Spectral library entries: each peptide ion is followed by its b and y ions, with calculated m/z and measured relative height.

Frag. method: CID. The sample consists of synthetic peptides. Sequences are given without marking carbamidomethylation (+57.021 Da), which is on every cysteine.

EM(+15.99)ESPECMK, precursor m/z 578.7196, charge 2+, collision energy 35
1010.326:1 b8;
880.354:13 y7;
751.311:21 y6;
664.279:100 y5;
567.227:2 y4;
514.198:12 y8++;
493.160:1 b4;
438.184:10 y3;
278.153:4 y2;
277.085:2 b2

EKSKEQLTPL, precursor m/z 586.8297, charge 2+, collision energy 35
944.505:100 b8;
915.515:15 y8;
843.457:14 b7;
828.483:3 y7;
730.373:5 b6;
700.388:3 y6;
602.314:2 b5;
571.345:10 y5;
522.308:11 y9++;
521.282:10 b9++;
473.272:8 b4;
458.261:3 y8++;
443.286:2 y4;
422.232:2 b7++;
345.177:2 b3;
330.202:12 y3;
258.145:2 b2;
229.155:75 y2

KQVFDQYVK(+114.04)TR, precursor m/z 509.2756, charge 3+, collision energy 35
1008.515:6 b8;
909.446:28 b7;
780.436:19 y5;
746.383:43 b6;
699.362:17 y10++;
676.354:1 b10++;
635.333:15 y9++;
625.830:12 b9++;
618.325:39 b5;
617.373:78 y4;
585.799:6 y8++;
518.305:100 y3;
455.227:24 b7++;
390.722:22 y5++;
373.695:6 b6++;
356.229:8 b3;
309.666:27 b5++;
276.167:22 y2;
259.656:5 y3++;
175.119:2 y1

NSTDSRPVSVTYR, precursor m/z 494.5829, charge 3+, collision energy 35
684.349:17 y12++;
640.833:100 y11++;
625.330:9 y5;
590.309:46 y10++;
532.796:31 y9++;
489.280:66 y8++;
439.230:6 y3;
429.209:6 b8++;
418.157:6 b4;
411.229:6 y7++;
202.082:14 b2

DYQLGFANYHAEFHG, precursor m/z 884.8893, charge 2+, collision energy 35
1556.680:14 b13;
1490.681:1 y13;
1409.612:17 b12;
1362.623:30 y12;
1280.569:10 b11;
1249.538:100 y11;
1209.532:15 b10;
1192.517:32 y10;
1072.473:12 b9;
1045.449:68 y9;
974.411:37 y8;
909.410:2 b8;
860.369:20 y7;
847.373:51 b14++;
827.376:46 y14++;
795.367:11 b7;
778.844:4 b13++;
745.844:12 y13++;
724.330:14 b6;
697.305:33 y6;
681.815:18 y12++;
640.788:2 b11++;
625.273:9 y11++;
596.762:2 y10++;
577.262:9 b5;
560.246:22 y5;
520.240:7 b4;
489.209:7 y4;
487.709:2 y8++;
407.156:17 b3;
360.167:8 y3;
279.098:3 b2

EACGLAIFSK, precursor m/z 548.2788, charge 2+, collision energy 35
949.445:1 b9;
895.471:9 y8;
862.413:3 b8;
735.440:36 y7;
715.344:8 b7;
678.419:10 y6;
602.260:4 b6;
565.334:100 y5;
531.223:9 b5;
494.297:42 y4;
483.758:3 y9++;
448.239:41 y8++;
381.213:72 y3;
361.118:5 b3;
234.145:12 y2;
201.087:1 b2

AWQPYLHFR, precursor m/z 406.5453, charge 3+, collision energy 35
573.796:7 y8++;
572.330:3 y4;
480.756:100 y7++;
459.246:3 y3;
416.727:82 y6++;
386.182:10 b3;
258.124:63 b2;
230.127:18 y3++

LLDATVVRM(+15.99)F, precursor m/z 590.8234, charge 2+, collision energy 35
1067.555:3 y9;
1015.560:3 b9;
954.471:52 y8;
868.525:23 b8;
839.444:14 y7;
768.407:42 y6;
712.424:13 b7;
667.360:39 y5;
613.356:54 b6;
568.291:100 y4;
534.281:11 y9++;
514.287:15 b5;
508.284:34 b9++;
477.739:8 y8++;
469.223:54 y3;
434.766:3 b8++;
413.239:10 b4;
384.707:7 y6++;
342.202:18 b3;
313.122:10 y2;
227.175:11 b2